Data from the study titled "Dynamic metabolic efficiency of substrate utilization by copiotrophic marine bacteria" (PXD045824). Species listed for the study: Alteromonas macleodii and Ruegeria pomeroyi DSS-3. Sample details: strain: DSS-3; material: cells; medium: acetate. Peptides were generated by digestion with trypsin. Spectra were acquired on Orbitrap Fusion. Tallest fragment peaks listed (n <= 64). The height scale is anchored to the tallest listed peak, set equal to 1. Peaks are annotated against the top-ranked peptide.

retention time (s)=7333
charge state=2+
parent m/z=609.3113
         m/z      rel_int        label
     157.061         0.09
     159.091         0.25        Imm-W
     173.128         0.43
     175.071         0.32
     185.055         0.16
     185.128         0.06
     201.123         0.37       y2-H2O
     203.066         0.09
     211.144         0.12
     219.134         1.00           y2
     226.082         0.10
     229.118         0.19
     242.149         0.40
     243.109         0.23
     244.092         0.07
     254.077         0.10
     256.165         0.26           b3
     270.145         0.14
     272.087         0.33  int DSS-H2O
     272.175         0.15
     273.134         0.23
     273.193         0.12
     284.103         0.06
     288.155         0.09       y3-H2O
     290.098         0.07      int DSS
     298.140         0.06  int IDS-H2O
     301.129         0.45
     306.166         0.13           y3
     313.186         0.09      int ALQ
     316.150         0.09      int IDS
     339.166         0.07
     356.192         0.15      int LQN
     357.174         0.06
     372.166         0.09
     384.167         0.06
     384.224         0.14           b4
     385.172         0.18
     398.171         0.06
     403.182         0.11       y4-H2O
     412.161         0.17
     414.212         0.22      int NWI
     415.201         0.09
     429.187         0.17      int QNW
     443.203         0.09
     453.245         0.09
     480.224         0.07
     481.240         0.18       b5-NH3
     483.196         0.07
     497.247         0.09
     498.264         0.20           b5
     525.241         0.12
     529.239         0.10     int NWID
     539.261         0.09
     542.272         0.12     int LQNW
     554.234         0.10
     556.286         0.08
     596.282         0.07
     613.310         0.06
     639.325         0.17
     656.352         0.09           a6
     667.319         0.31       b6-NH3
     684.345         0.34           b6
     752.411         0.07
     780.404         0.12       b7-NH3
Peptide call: AALQNWIDSSI (0.99)
PTMs: none
Elemental formula: C54H84N14O18
Backbone bonds with an ion: 6 of 10
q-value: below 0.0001
From protein: Thioredoxin (trx, Q5LLP8)
Residues: 96-106
Protein's organism: Ruegeria pomeroyi